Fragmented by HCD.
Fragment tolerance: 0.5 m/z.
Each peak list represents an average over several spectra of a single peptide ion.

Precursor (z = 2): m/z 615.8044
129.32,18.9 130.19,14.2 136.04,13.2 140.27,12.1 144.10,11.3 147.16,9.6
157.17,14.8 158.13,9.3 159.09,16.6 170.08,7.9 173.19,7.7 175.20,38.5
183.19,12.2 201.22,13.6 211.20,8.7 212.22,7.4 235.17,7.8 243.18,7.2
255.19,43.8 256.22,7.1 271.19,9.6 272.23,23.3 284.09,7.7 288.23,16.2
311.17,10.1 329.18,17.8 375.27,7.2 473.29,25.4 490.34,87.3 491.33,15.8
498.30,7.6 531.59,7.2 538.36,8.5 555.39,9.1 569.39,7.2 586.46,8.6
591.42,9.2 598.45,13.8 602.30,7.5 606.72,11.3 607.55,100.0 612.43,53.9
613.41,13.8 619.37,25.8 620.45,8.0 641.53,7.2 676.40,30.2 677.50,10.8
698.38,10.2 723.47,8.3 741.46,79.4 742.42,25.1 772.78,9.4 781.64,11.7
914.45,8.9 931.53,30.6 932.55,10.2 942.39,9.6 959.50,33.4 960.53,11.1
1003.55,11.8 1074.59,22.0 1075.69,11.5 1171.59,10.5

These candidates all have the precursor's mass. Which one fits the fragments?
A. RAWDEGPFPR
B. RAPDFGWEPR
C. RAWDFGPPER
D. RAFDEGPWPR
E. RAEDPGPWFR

The answer is D, RAFDEGPWPR. Totals of matched b and y ions: 6 for A, 5 for B, 6 for C, 12 for D and 5 for E.

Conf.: 99%
Peak labels:
490.34 b4+
741.46 y6+
612.43 y5+
255.19 y2-NH3+
175.20 y1+
959.50 b8+
931.53 a8+
676.40 b6+
619.37 b5+
473.29 b4-NH3+
742.42 y6+ isotope
272.23 y2+
1074.59 y9+
129.32 a1+
159.09 immonium W
491.33 b4+ isotope
157.17 y1-H2O+
613.41 y5+ isotope
1003.55 y8+
1075.69 y9+ isotope
606.72 precursor-H2O++
960.53 b8+ isotope
677.50 b6+ isotope
591.42 a5+
555.39 y4+
211.20 b2-NH3+
723.47 y6-H2O+
620.45 b5+ isotope
602.30 b5-NH3+
375.27 b3+